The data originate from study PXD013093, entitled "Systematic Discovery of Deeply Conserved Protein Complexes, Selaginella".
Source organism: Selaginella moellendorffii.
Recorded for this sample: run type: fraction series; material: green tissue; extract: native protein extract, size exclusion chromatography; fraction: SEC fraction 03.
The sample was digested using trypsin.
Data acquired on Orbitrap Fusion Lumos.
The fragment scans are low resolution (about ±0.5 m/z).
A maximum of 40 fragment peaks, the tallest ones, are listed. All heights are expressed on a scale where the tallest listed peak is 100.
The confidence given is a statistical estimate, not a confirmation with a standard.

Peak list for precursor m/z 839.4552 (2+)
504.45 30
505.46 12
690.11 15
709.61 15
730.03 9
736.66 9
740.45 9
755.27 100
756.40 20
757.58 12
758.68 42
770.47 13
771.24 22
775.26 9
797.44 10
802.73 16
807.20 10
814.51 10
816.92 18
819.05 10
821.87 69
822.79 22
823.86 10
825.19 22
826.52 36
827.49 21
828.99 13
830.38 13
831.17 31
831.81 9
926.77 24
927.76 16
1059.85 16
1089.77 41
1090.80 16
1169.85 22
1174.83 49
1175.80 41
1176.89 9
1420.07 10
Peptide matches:
1. IFTNLYGIHDPFLK (0.90)
Modified residues: none; Formula: C82H120N18O20; Calculated monoisotopic mass: 1676.8926 Da; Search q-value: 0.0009
Identified fragments:
504.45 30 y4+
505.46 12 y4+ isotope
690.11 15 unknown
709.61 15 y12++
730.03 9 unknown
736.66 9 unknown
740.45 9 unknown
755.27 100 unknown
756.40 20 unknown
757.58 12 unknown
758.68 42 unknown
770.47 13 unknown
771.24 22 unknown
775.26 9 unknown
797.44 10 unknown
802.73 16 unknown
807.20 10 unknown
814.51 10 unknown
816.92 18 unknown
819.05 10 unknown
821.87 69 unknown
822.79 22 unknown
823.86 10 unknown
825.19 22 unknown
826.52 36 unknown
827.49 21 unknown
828.99 13 unknown
830.38 13 unknown
831.17 31 unknown
831.81 9 unknown
926.77 24 y8+
927.76 16 y8+ isotope
1059.85 16 b9+
1089.77 41 y9+
1090.80 16 y9+ isotope
1169.85 22 unknown
1174.83 49 b10+
1175.80 41 b10+ isotope
1176.89 9 unknown
1420.07 10 unknown